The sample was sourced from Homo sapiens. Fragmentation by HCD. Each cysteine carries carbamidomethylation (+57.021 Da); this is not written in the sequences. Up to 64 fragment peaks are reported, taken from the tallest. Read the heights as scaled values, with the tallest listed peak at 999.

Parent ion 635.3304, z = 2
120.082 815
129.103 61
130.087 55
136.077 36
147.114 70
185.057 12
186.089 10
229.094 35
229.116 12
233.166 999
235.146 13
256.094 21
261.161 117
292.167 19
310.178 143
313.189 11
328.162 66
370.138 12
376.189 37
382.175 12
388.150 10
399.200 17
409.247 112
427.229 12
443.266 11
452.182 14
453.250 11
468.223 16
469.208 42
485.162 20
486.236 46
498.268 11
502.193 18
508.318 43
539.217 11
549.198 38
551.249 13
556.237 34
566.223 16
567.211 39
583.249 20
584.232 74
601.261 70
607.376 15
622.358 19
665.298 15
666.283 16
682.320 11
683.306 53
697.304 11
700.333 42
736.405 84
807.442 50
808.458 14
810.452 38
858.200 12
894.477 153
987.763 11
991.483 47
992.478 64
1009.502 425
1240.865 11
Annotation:
immonium F: 120.08
y1-H2O: 129.10
y1-NH3: 130.09
immonium Y: 136.08
y1: 147.11
internal AN: 186.09
internal NN: 229.09
a2: 233.17
b2: 261.16
y2-H2O: 292.17
y2: 310.18
internal NVV: 313.19
internal NNV: 328.16
b3: 376.19
internal DSAN: 388.15
internal ANNV: 399.20
y3: 409.25
internal NNVV: 427.23
y4: 508.32
y5: 622.36
y6: 736.41
y7: 807.44
y8: 894.48
y9-H2O: 991.48
y9-NH3: 992.48
y9: 1009.50
Leading candidate: FIDSANNVVYK
Certainty: 99%
Formula: C58H88N14O18
Theoretical neutral mass: 1268.6401 Da
Mass error: +4.8 ppm
Bonds covered: 9 of 10
Protein: Growth/differentiation factor 5 (GDF5, P43026)
Position in protein: 478-488
Protein's organism: Homo sapiens